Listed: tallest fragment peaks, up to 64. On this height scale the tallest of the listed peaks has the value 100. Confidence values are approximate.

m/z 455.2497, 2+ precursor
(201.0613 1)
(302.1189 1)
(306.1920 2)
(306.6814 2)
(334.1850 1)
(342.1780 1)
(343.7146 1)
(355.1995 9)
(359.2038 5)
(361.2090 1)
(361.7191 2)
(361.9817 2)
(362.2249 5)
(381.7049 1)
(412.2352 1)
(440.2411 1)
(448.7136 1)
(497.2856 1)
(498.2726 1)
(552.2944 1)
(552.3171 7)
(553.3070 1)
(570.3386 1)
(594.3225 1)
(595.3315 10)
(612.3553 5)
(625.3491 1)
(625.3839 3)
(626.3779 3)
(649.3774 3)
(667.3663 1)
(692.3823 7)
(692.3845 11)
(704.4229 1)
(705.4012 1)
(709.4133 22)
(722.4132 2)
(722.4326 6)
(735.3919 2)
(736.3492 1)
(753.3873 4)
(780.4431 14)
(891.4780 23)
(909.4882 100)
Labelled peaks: 359.2038 = y3 +PSR; 612.3553 = y5 +PR; 306.6814 = y5²⁺; 709.4133 = y6 +P; 780.4431 = y7 +A; 735.3919 = b7; 342.1780 = y3-NH3; 497.2856 = y4-H2O; 498.2726 = y4-NH3; 595.3315 = y5-NH3; 692.3845 = y6-NH3; 909.4882 = p
Top hit: EAPPRPSR
Chance of being right: 99%
PTMs: none
Theoretical neutral mass: 908.4828 Da
Intensity explained: 64%
Backbone bonds with an ion: 5 of 7
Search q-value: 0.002
Protein: Polar flagellum positioning protein pflI (pflI, A0A0H3CB90)
Protein positions: 105-112
Order not fixed by the main ion series: P4-R5, P6-S7

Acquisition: Organism: Caulobacter vibrioides NA1000. Experimental condition: strain: NA1000; medium: PYE. enzyme=trypsin. Mass spectrometer: timsTOF Pro.